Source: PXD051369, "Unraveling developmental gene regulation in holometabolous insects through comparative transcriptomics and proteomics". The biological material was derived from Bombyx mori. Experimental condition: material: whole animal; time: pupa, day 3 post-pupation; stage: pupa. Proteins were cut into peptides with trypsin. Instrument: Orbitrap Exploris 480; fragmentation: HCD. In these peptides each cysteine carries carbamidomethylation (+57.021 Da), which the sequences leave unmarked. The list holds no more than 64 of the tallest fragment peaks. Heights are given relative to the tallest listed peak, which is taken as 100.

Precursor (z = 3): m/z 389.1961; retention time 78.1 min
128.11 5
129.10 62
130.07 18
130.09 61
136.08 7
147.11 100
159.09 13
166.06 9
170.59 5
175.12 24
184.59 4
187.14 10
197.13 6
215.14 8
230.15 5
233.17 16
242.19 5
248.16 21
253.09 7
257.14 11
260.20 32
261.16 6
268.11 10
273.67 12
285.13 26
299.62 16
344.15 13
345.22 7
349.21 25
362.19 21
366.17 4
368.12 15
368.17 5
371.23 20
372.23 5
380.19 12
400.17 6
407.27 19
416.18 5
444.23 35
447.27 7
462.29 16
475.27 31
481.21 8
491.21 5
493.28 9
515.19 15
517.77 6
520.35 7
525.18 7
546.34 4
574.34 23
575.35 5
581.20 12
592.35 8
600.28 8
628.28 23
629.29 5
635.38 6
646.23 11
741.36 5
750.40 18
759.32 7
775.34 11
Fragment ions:
147.11,y1 +K
260.20,y2 +L
407.27,y3 +F
520.35,y4 +L
635.38,y5 +D
750.40,y6 +D
444.23,y7++ +H
517.77,y8++ +F
416.18,b3 +MFH
646.23,b5 +DD
759.32,b6 +L
129.10,y1-H2O
130.09,y1-NH3
242.19,y2-H2O
344.15,internal DDL
368.12,internal HDD
400.17,internal FHD
481.21,internal HDDL
491.21,internal DDLF
515.19,internal FHDD
Candidate peptides:
1. MFHDDLFLK: 0.99
Mods: none | Formula: C55H80N12O14S | Theoretical neutral mass: 1164.5638 Da | Explained intensity: 46% | Backbone bonds with an ion: 8 of 8 | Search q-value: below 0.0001 | Protein: Cameo1 (Cameo1, D2KXB2) | Residues: 166-174 | Neutral mass: 1164.566 Da